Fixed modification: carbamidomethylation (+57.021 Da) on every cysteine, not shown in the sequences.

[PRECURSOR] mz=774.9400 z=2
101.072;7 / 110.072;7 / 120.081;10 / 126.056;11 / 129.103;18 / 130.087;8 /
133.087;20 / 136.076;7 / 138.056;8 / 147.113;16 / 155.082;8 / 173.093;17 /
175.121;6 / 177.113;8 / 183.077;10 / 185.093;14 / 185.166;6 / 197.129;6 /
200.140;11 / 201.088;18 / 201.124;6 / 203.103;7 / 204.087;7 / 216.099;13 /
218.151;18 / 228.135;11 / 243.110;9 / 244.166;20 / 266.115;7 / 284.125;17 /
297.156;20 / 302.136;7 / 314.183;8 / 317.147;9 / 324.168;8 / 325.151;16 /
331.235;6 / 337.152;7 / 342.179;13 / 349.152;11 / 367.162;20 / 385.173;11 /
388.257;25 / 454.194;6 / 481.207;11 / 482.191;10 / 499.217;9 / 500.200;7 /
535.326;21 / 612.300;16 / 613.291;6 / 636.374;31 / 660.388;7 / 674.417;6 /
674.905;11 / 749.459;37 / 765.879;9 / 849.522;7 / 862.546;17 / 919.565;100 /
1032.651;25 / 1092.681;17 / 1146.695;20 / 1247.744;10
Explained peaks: 147.113 [y1]; 218.151 [y2]; 331.235 [y3]; 388.257 [y4]; 535.326 [y5]; 636.374 [y6]; 749.459 [y7]; 862.546 [y8]; 919.565 [y9]; 1032.651 [y10]; 1146.695 [y11]; 1247.744 [y12]; 674.905 [y13²⁺]; 201.088 [b2]; 302.136 [b3]; 129.103 [y1-H2O]; 130.087 [y1-NH3]; 200.140 [y2-H2O]; 201.124 [y2-NH3]; 183.077 [b2-H2O]; 284.125 [b3-H2O]; 385.173 [b4-H2O]; 499.217 [b5-H2O]; 500.200 [b5-NH3]; 612.300 [b6-H2O]; 613.291 [b6-NH3]; 173.093 [a2]; 185.093 [internal-TT-H2O]; 203.103 [internal-TT]; 216.099 [internal-TN]; 228.135 [internal-NL]; 317.147 [internal-TTN]; 120.081 [immonium F]
Match: EATTNLGLLTFGLAK - 0.99
Calculated monoisotopic mass: 1547.8559 Da; Error: +6.2 ppm; Share of listed intensity explained: 64%; Organism: Homo sapiens

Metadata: The sample originates from Homo sapiens. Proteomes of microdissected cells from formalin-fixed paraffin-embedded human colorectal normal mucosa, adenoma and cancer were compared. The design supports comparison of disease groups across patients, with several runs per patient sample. Recorded for this sample: material: colorectal tissue, microdissected cells (FFPE); clinical group: cancer. Fragmentation | HCD.